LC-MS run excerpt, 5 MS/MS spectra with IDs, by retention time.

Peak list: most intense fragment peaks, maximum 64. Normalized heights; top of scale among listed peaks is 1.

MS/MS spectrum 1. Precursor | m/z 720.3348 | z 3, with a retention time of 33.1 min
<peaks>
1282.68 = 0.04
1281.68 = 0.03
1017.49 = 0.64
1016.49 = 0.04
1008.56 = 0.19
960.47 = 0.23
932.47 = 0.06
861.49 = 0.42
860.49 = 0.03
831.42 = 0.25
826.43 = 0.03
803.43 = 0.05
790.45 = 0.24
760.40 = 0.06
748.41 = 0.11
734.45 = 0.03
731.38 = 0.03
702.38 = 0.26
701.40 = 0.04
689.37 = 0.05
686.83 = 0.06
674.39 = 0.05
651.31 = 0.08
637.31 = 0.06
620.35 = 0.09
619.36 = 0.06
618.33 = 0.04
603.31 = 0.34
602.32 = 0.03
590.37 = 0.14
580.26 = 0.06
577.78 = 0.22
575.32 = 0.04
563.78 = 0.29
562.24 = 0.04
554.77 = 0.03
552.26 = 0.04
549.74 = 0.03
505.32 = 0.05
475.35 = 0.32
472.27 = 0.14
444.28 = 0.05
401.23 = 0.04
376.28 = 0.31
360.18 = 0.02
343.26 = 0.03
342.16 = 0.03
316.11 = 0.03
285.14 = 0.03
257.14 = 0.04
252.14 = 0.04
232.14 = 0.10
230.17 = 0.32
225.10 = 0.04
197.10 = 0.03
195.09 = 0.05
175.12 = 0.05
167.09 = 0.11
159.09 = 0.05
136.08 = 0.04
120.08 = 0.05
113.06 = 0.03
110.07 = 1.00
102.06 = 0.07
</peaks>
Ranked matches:
* (tmt)-DSVSAAWDTYDTDRDGR	fairly confident, 90%
Molecular formula: C87[13C]4H136N25[15N]O35 | Theoretical neutral mass: 2157.9766 Da | Mass error: +2.8 ppm | Bond coverage: 8 of 16
Identified fragments:
<peaks>
1282.68 = 0.04 (n/a)
1281.68 = 0.03 (n/a)
1017.49 = 0.64 (n/a)
1016.49 = 0.04 (n/a)
1008.56 = 0.19 (n/a)
960.47 = 0.23 (n/a)
932.47 = 0.06 (n/a)
861.49 = 0.42 (n/a)
860.49 = 0.03 (n/a)
831.42 = 0.25 (n/a)
826.43 = 0.03 (n/a)
803.43 = 0.05 (n/a)
790.45 = 0.24 (n/a)
760.40 = 0.06 (b6)
748.41 = 0.11 (n/a)
734.45 = 0.03 (n/a)
731.38 = 0.03 (n/a)
702.38 = 0.26 (n/a)
701.40 = 0.04 (n/a)
689.37 = 0.05 (b5)
686.83 = 0.06 (n/a)
674.39 = 0.05 (n/a)
651.31 = 0.08 (n/a)
637.31 = 0.06 (n/a)
620.35 = 0.09 (n/a)
619.36 = 0.06 (n/a)
618.33 = 0.04 (b4)
603.31 = 0.34 (n/a)
602.32 = 0.03 (n/a)
590.37 = 0.14 (n/a)
580.26 = 0.06 (n/a)
577.78 = 0.22 (n/a)
575.32 = 0.04 (n/a)
563.78 = 0.29 (n/a)
562.24 = 0.04 (n/a)
554.77 = 0.03 (n/a)
552.26 = 0.04 (n/a)
549.74 = 0.03 (y9++)
505.32 = 0.05 (n/a)
475.35 = 0.32 (n/a)
472.27 = 0.14 (n/a)
444.28 = 0.05 (n/a)
401.23 = 0.04 (n/a)
376.28 = 0.31 (n/a)
360.18 = 0.02 (y6++)
343.26 = 0.03 (n/a)
342.16 = 0.03 (n/a)
316.11 = 0.03 (n/a)
285.14 = 0.03 (n/a)
257.14 = 0.04 (n/a)
252.14 = 0.04 (y4++)
232.14 = 0.10 (y2)
230.17 = 0.32 (intact tag)
225.10 = 0.04 (n/a)
197.10 = 0.03 (n/a)
195.09 = 0.05 (n/a)
175.12 = 0.05 (y1)
167.09 = 0.11 (n/a)
159.09 = 0.05 (W immonium)
136.08 = 0.04 (Y immonium)
120.08 = 0.05 (n/a)
113.06 = 0.03 (n/a)
110.07 = 1.00 (n/a)
102.06 = 0.07 (n/a)
</peaks>

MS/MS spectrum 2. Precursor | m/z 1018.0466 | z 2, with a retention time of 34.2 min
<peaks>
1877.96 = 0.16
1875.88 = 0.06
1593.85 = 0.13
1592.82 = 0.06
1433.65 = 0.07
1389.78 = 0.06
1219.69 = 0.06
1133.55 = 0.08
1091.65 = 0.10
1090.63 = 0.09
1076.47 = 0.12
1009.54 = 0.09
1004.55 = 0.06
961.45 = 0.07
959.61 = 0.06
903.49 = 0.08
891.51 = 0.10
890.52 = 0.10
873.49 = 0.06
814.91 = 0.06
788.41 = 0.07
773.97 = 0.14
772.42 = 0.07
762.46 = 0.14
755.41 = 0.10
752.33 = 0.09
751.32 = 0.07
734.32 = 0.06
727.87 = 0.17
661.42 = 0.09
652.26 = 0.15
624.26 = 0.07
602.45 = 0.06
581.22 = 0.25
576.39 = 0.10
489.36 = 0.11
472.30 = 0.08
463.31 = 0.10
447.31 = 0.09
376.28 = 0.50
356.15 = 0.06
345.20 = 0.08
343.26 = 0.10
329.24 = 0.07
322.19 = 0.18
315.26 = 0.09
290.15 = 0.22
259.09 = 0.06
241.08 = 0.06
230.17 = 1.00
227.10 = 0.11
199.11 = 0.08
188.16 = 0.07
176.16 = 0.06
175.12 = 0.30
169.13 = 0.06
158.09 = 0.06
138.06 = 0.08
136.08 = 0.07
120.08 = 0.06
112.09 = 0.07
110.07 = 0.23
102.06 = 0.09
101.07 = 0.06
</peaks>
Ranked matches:
* (ac)-MEADK(tmt)DDTQQILK(tmt)	confident, 99%
Molecular formula: C81[13C]8H149N19[15N]2O30S | Theoretical neutral mass: 2034.0709 Da | Mass error: +3.8 ppm | Bond coverage: 6 of 12
Identified fragments:
<peaks>
1877.96 = 0.16 (n/a)
1875.88 = 0.06 (n/a)
1593.85 = 0.13 (n/a)
1592.82 = 0.06 (n/a)
1433.65 = 0.07 (b10)
1389.78 = 0.06 (n/a)
1219.69 = 0.06 (n/a)
1133.55 = 0.08 (n/a)
1091.65 = 0.10 (n/a)
1090.63 = 0.09 (n/a)
1076.47 = 0.12 (n/a)
1009.54 = 0.09 (prec-NH3++)
1004.55 = 0.06 (n/a)
961.45 = 0.07 (b6)
959.61 = 0.06 (y6)
903.49 = 0.08 (n/a)
891.51 = 0.10 (n/a)
890.52 = 0.10 (n/a)
873.49 = 0.06 (n/a)
814.91 = 0.06 (n/a)
788.41 = 0.07 (n/a)
773.97 = 0.14 (y9++)
772.42 = 0.07 (n/a)
762.46 = 0.14 (n/a)
755.41 = 0.10 (n/a)
752.33 = 0.09 (n/a)
751.32 = 0.07 (n/a)
734.32 = 0.06 (n/a)
727.87 = 0.17 (n/a)
661.42 = 0.09 (n/a)
652.26 = 0.15 (n/a)
624.26 = 0.07 (n/a)
602.45 = 0.06 (y3)
581.22 = 0.25 (n/a)
576.39 = 0.10 (n/a)
489.36 = 0.11 (y2)
472.30 = 0.08 (n/a)
463.31 = 0.10 (n/a)
447.31 = 0.09 (n/a)
376.28 = 0.50 (y1)
356.15 = 0.06 (n/a)
345.20 = 0.08 (n/a)
343.26 = 0.10 (n/a)
329.24 = 0.07 (n/a)
322.19 = 0.18 (n/a)
315.26 = 0.09 (n/a)
290.15 = 0.22 (n/a)
259.09 = 0.06 (n/a)
241.08 = 0.06 (n/a)
230.17 = 1.00 (intact tag)
227.10 = 0.11 (n/a)
199.11 = 0.08 (n/a)
188.16 = 0.07 (n/a)
176.16 = 0.06 (n/a)
175.12 = 0.30 (n/a)
169.13 = 0.06 (n/a)
158.09 = 0.06 (n/a)
138.06 = 0.08 (n/a)
136.08 = 0.07 (n/a)
120.08 = 0.06 (n/a)
112.09 = 0.07 (n/a)
110.07 = 0.23 (n/a)
102.06 = 0.09 (E immonium)
101.07 = 0.06 (Q immonium)
</peaks>

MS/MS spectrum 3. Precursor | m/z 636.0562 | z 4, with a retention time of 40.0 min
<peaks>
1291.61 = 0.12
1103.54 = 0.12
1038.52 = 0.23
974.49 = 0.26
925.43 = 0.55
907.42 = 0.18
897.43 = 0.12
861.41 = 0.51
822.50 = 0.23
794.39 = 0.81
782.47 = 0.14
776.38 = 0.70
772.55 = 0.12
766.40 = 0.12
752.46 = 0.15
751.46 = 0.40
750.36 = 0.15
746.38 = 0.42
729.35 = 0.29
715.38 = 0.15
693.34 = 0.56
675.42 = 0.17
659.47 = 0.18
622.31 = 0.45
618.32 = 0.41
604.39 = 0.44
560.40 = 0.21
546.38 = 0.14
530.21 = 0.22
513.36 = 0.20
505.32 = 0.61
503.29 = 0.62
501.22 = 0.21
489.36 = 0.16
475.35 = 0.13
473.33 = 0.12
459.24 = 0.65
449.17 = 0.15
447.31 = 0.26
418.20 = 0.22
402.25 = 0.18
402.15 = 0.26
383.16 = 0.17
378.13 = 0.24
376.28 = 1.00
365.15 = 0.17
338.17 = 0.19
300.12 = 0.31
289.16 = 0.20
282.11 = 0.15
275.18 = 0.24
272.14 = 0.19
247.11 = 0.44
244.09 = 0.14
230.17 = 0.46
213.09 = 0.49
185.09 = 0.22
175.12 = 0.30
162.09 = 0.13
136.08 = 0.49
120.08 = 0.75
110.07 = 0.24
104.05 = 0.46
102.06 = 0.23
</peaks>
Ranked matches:
* (tmt)-NDYATMLPDSTEIDQDTINR	confident, 99%
Molecular formula: C103[13C]4H170N27[15N]O41S | Theoretical neutral mass: 2540.1904 Da | Mass error: +2.1 ppm | Bond coverage: 16 of 19
Identified fragments:
<peaks>
1291.61 = 0.12 (y11)
1103.54 = 0.12 (y9)
1038.52 = 0.23 (b7)
974.49 = 0.26 (y8)
925.43 = 0.55 (b6)
907.42 = 0.18 (b6-H2O)
897.43 = 0.12 (a6)
861.41 = 0.51 (y7)
822.50 = 0.23 (n/a)
794.39 = 0.81 (b5)
782.47 = 0.14 (n/a)
776.38 = 0.70 (b5-H2O)
772.55 = 0.12 (n/a)
766.40 = 0.12 (a5)
752.46 = 0.15 (n/a)
751.46 = 0.40 (n/a)
750.36 = 0.15 (n/a)
746.38 = 0.42 (y6)
729.35 = 0.29 (y6-NH3)
715.38 = 0.15 (n/a)
693.34 = 0.56 (b4)
675.42 = 0.17 (n/a)
659.47 = 0.18 (n/a)
622.31 = 0.45 (b3)
618.32 = 0.41 (y5)
604.39 = 0.44 (n/a)
560.40 = 0.21 (n/a)
546.38 = 0.14 (n/a)
530.21 = 0.22 (internal PDSTE)
513.36 = 0.20 (n/a)
505.32 = 0.61 (n/a)
503.29 = 0.62 (y4)
501.22 = 0.21 (n/a)
489.36 = 0.16 (n/a)
475.35 = 0.13 (n/a)
473.33 = 0.12 (n/a)
459.24 = 0.65 (b2)
449.17 = 0.15 (n/a)
447.31 = 0.26 (n/a)
418.20 = 0.22 (n/a)
402.25 = 0.18 (y3)
402.15 = 0.26 (n/a)
383.16 = 0.17 (n/a)
378.13 = 0.24 (n/a)
376.28 = 1.00 (n/a)
365.15 = 0.17 (n/a)
338.17 = 0.19 (n/a)
300.12 = 0.31 (internal PDS)
289.16 = 0.20 (y2)
282.11 = 0.15 (internal PDS-H2O)
275.18 = 0.24 (n/a)
272.14 = 0.19 (y2-NH3)
247.11 = 0.44 (n/a)
244.09 = 0.14 (internal DQ)
230.17 = 0.46 (intact tag)
213.09 = 0.49 (internal PD)
185.09 = 0.22 (internal PD-CO)
175.12 = 0.30 (y1)
162.09 = 0.13 (n/a)
136.08 = 0.49 (Y immonium)
120.08 = 0.75 (n/a)
110.07 = 0.24 (n/a)
104.05 = 0.46 (M immonium)
102.06 = 0.23 (E immonium)
</peaks>

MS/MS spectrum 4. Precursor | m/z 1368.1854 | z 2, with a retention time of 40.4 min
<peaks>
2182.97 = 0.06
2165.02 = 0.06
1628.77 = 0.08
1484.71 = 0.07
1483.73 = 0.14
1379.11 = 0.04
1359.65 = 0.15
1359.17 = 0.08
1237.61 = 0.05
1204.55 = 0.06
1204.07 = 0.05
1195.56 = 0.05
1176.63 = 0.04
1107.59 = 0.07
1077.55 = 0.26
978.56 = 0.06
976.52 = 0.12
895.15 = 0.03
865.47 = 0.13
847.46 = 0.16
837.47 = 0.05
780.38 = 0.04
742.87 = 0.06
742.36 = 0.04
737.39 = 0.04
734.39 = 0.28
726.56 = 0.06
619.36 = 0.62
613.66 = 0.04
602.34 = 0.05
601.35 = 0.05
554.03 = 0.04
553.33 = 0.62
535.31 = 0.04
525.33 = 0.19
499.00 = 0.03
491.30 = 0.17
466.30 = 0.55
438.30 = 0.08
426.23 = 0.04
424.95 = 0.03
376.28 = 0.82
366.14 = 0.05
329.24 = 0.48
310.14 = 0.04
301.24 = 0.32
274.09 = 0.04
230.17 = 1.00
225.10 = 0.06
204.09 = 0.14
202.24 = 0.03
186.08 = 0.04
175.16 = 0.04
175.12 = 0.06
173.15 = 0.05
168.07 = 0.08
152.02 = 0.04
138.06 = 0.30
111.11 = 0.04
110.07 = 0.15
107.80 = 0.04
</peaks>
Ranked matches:
* (tmt)-VHSPSGALEEC(cam)YVTEIDQDK(tmt)	confident, 99%
Molecular formula: C112[13C]8H189N27[15N]2O41S | Theoretical neutral mass: 2734.3526 Da | Mass error: +1.3 ppm | Bond coverage: 14 of 19
Identified fragments:
<peaks>
2182.97 = 0.06 (n/a)
2165.02 = 0.06 (y17-H2O)
1628.77 = 0.08 (y11)
1484.71 = 0.07 (n/a)
1483.73 = 0.14 (n/a)
1379.11 = 0.04 (n/a)
1359.65 = 0.15 (prec-NH3++)
1359.17 = 0.08 (prec-H2O++)
1237.61 = 0.05 (n/a)
1204.55 = 0.06 (n/a)
1204.07 = 0.05 (y19++)
1195.56 = 0.05 (y19-NH3++)
1176.63 = 0.04 (y8)
1107.59 = 0.07 (b9)
1077.55 = 0.26 (y7)
978.56 = 0.06 (b8)
976.52 = 0.12 (y6)
895.15 = 0.03 (n/a)
865.47 = 0.13 (b7)
847.46 = 0.16 (y5)
837.47 = 0.05 (n/a)
780.38 = 0.04 (b12++)
742.87 = 0.06 (n/a)
742.36 = 0.04 (n/a)
737.39 = 0.04 (n/a)
734.39 = 0.28 (y4)
726.56 = 0.06 (n/a)
619.36 = 0.62 (y3)
613.66 = 0.04 (n/a)
602.34 = 0.05 (y3-NH3)
601.35 = 0.05 (y3-H2O)
554.03 = 0.04 (n/a)
553.33 = 0.62 (b3)
535.31 = 0.04 (b3-H2O)
525.33 = 0.19 (a3)
499.00 = 0.03 (n/a)
491.30 = 0.17 (y2)
466.30 = 0.55 (b2)
438.30 = 0.08 (a2)
426.23 = 0.04 (internal PSGAL)
424.95 = 0.03 (n/a)
376.28 = 0.82 (y1)
366.14 = 0.05 (n/a)
329.24 = 0.48 (b1)
310.14 = 0.04 (n/a)
301.24 = 0.32 (a1)
274.09 = 0.04 (n/a)
230.17 = 1.00 (intact tag)
225.10 = 0.06 (internal HS)
204.09 = 0.14 (n/a)
202.24 = 0.03 (n/a)
186.08 = 0.04 (n/a)
175.16 = 0.04 (n/a)
175.12 = 0.06 (n/a)
173.15 = 0.05 (n/a)
168.07 = 0.08 (n/a)
152.02 = 0.04 (n/a)
138.06 = 0.30 (n/a)
111.11 = 0.04 (n/a)
110.07 = 0.15 (H immonium)
107.80 = 0.04 (n/a)
</peaks>

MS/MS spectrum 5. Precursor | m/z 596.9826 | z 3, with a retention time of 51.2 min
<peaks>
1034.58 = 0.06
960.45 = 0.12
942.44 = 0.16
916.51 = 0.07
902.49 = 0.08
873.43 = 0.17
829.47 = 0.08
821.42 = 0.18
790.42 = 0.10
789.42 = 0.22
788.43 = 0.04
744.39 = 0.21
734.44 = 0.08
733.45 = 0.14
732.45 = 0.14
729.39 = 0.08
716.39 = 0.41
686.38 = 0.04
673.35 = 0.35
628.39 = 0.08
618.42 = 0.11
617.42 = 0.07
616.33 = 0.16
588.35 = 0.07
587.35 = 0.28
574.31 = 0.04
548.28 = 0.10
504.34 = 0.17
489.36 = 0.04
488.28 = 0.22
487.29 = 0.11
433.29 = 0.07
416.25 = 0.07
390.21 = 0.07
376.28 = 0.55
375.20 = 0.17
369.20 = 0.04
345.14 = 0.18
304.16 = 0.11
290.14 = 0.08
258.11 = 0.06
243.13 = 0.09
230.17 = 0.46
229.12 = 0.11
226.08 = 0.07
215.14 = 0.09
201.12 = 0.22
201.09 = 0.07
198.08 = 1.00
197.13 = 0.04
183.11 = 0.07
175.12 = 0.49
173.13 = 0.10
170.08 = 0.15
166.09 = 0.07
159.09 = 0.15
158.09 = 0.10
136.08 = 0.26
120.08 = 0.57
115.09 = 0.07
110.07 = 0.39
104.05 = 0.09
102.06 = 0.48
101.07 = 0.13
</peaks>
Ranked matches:
* (tmt)-WAEGAESLEVLAER	confident, 99%
Molecular formula: C76[13C]4H126N19[15N]O26 | Theoretical neutral mass: 1787.9257 Da | Mass error: +0.2 ppm | Bond coverage: 12 of 13
Identified fragments:
<peaks>
1034.58 = 0.06 (n/a)
960.45 = 0.12 (b7)
942.44 = 0.16 (b7-H2O)
916.51 = 0.07 (y8)
902.49 = 0.08 (n/a)
873.43 = 0.17 (b6)
829.47 = 0.08 (y7)
821.42 = 0.18 (n/a)
790.42 = 0.10 (n/a)
789.42 = 0.22 (n/a)
788.43 = 0.04 (n/a)
744.39 = 0.21 (b5)
734.44 = 0.08 (n/a)
733.45 = 0.14 (n/a)
732.45 = 0.14 (n/a)
729.39 = 0.08 (n/a)
716.39 = 0.41 (y6)
686.38 = 0.04 (n/a)
673.35 = 0.35 (b4)
628.39 = 0.08 (n/a)
618.42 = 0.11 (n/a)
617.42 = 0.07 (n/a)
616.33 = 0.16 (b3)
588.35 = 0.07 (n/a)
587.35 = 0.28 (y5)
574.31 = 0.04 (n/a)
548.28 = 0.10 (n/a)
504.34 = 0.17 (n/a)
489.36 = 0.04 (n/a)
488.28 = 0.22 (y4)
487.29 = 0.11 (n/a)
433.29 = 0.07 (n/a)
416.25 = 0.07 (b1)
390.21 = 0.07 (n/a)
376.28 = 0.55 (n/a)
375.20 = 0.17 (y3)
369.20 = 0.04 (n/a)
345.14 = 0.18 (n/a)
304.16 = 0.11 (y2)
290.14 = 0.08 (n/a)
258.11 = 0.06 (internal AEG)
243.13 = 0.09 (n/a)
230.17 = 0.46 (intact tag)
229.12 = 0.11 (n/a)
226.08 = 0.07 (n/a)
215.14 = 0.09 (n/a)
201.12 = 0.22 (n/a)
201.09 = 0.07 (n/a)
198.08 = 1.00 (n/a)
197.13 = 0.04 (n/a)
183.11 = 0.07 (n/a)
175.12 = 0.49 (y1)
173.13 = 0.10 (n/a)
170.08 = 0.15 (n/a)
166.09 = 0.07 (n/a)
159.09 = 0.15 (W immonium)
158.09 = 0.10 (y1-NH3)
136.08 = 0.26 (n/a)
120.08 = 0.57 (n/a)
115.09 = 0.07 (n/a)
110.07 = 0.39 (n/a)
104.05 = 0.09 (n/a)
102.06 = 0.48 (E immonium)
101.07 = 0.13 (n/a)
</peaks>

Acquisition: This one is from Homo sapiens. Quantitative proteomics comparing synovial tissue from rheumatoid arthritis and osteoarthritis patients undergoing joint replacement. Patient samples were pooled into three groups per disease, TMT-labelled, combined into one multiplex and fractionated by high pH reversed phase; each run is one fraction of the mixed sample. The sample was digested using trypsin. Note that the data were acquired on Q Exactive with HCD fragmentation.